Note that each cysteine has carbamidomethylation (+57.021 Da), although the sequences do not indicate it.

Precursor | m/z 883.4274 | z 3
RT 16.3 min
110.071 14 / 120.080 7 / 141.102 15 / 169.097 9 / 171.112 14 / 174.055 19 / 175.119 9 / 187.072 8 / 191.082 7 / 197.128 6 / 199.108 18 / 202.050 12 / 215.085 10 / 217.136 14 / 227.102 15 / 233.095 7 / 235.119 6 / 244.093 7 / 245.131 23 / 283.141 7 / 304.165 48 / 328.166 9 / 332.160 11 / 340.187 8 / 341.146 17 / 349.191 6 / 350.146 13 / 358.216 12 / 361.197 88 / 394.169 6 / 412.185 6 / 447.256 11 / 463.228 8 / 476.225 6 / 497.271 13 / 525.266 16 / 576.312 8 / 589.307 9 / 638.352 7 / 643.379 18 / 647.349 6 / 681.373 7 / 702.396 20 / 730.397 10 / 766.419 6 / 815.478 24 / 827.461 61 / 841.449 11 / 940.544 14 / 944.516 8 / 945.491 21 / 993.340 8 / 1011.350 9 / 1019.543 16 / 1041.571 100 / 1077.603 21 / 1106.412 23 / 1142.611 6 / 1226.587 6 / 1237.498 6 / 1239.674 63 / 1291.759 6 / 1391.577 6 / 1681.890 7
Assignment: EGACEDPHDLLATPTPELLLDWR, very strong, 99%
Elemental formula: C116H178N30O39S; Precursor error: +0.6 ppm; Matched intensity: 52%; Cleavages seen: 14 of 22; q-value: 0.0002; Residues the ladder does not order: E1-G2, A3-P7, H8-D9, A12-T13
Fragment annotation:
- 110.071: imm. H
- 171.112: TP-CO internal
- 175.119: y1+
- 187.072: b2+
- 199.108: TP internal
- 227.102: PE internal
- 235.119: PH internal
- 340.187: PEL internal
- 350.146: DPH internal
- 361.197: y2+
- 463.228: PHDL internal
- 476.225: y3+
- 576.312: PHDLL internal
- 589.307: y4+
- 647.349: PHDLLA internal
- 702.396: y5+
- 815.478: y6+
- 944.516: y7+
- 945.491: y16++
- 993.340: b9-H2O+
- 1011.350: b9+
- 1041.571: y8+
- 1106.412: b10-H2O+
- 1142.611: y9+
- 1237.498: b11+
- 1239.674: y10+
- 1391.577: b13-H2O+

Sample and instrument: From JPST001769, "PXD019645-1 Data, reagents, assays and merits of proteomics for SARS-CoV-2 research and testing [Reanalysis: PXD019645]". Protein digestion was performed with trypsin. Acquisition was done on Orbitrap Fusion Lumos.